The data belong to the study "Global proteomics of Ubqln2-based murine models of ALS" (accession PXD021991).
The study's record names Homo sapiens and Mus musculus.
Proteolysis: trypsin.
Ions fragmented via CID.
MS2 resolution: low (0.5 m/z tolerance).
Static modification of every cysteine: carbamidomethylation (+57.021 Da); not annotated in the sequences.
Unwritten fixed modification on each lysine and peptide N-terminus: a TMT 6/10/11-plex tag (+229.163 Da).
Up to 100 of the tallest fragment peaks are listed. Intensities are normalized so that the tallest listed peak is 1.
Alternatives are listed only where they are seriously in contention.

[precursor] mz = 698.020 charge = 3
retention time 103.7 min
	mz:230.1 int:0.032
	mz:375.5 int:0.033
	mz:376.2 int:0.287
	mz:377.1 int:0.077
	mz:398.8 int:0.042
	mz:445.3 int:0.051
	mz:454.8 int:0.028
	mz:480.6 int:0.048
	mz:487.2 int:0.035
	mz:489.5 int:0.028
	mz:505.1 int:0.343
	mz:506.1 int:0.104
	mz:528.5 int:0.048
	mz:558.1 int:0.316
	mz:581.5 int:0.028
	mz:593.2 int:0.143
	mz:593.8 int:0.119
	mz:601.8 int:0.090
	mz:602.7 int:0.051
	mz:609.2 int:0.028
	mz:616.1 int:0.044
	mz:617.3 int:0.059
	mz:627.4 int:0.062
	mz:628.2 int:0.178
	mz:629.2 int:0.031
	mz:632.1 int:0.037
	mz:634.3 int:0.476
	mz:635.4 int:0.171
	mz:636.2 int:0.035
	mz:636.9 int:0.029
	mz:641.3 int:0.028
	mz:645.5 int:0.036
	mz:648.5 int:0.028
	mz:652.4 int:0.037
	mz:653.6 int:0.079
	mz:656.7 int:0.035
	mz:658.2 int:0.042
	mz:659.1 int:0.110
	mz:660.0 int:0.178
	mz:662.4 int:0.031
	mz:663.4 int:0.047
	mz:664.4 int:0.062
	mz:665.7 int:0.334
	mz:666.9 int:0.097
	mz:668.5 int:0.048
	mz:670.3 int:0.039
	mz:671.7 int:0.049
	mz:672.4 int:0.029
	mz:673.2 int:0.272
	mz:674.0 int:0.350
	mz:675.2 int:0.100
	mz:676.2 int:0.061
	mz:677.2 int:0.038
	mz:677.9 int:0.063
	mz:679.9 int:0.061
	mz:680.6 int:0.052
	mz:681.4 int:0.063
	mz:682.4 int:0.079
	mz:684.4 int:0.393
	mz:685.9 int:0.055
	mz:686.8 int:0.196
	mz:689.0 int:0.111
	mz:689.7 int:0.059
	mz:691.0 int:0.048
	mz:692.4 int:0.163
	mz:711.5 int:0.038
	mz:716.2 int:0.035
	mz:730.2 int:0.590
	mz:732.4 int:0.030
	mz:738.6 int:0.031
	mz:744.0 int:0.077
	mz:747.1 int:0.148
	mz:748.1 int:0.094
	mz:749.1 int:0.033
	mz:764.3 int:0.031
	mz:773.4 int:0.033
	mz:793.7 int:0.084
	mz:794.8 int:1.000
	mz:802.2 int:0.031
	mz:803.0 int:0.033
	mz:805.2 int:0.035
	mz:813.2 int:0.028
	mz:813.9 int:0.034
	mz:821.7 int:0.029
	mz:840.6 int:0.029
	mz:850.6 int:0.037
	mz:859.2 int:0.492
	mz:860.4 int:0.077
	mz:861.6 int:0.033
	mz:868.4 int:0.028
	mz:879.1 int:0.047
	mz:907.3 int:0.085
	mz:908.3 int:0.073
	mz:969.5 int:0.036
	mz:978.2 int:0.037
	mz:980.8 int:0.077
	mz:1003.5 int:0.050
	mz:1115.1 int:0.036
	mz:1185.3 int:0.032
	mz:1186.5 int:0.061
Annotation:
376.2	y1
377.1	y1 iso1
505.1	y2
506.1	y2 iso1
558.1	b7++
593.2	b8++
634.3	y3
635.4	y3 iso1
673.2	b9++
692.4	precursor-H2O+++
730.2	b10++
747.1	y4
794.8	b11++
859.2	b12++
907.3	y5
Best hit: HLQDEFDACLEEK
Reliability: near certain
Mods: only the fixed ones; Elemental formula: C85[13C]8H144N20[15N]2O30S; Intensity explained: 46%; Backbone bonds with an ion: 6 of 12; Measured neutral mass: 2091.038 Da